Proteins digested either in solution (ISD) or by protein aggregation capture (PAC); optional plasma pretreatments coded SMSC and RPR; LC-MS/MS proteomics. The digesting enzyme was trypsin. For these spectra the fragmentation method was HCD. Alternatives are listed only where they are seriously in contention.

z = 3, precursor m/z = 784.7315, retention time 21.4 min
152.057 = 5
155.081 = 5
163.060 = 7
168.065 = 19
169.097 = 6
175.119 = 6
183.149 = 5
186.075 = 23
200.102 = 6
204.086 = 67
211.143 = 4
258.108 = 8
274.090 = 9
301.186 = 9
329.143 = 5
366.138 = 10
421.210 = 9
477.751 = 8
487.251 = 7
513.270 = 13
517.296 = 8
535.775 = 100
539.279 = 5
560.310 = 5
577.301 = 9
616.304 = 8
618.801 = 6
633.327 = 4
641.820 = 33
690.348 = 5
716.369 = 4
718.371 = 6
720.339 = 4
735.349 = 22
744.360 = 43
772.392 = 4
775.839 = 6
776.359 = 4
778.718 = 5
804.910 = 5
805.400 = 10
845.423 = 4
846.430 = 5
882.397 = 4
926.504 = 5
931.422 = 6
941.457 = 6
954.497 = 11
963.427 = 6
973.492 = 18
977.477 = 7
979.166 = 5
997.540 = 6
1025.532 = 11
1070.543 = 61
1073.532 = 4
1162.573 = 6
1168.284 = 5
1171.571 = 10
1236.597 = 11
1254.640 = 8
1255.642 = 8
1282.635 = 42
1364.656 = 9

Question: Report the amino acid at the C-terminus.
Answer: Lysine (K).

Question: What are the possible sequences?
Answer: RATASEQPLAQEPPASGGSPATTK
Probability correct: 0.99

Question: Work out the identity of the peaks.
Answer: internal PA 169.097; internal PL-CO 183.149; internal AQ 200.102; internal PL 211.143; internal EQ 258.108; internal AQE 329.143; b8^2 421.210; b9^2 477.751; y11^2 487.251; b10^2 513.270; y5 517.296; y12^2 535.775; internal PLAQE 539.279; b11^2 577.301; b6 616.304; b12^2 641.820; b13^2 690.348; a7 716.369; y8 718.371; b7 744.360; precursor-H2O^3 778.718; y17^2 804.910; y9 805.400; a9 926.504; b9 954.497; y11 973.492; a10 997.540; b10 1025.532; y12 1070.543; a12 1254.640; a12 isotope 1255.642; b12 1282.635

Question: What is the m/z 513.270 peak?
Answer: That's b10^2 at m/z 513.270, in other words the first 10 residues (RATASEQPLA), charge 2+.

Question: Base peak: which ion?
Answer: You are looking at y12^2 at m/z 535.775, which corresponds to the last 12 residues (PPASGGSPATTK), charge 2+.

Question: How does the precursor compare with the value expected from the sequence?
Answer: The calculated m/z is 784.7312, so the error is +0.4 ppm.

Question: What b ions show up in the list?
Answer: b6, b7, b8, b9, b10, b11, b12 and b13.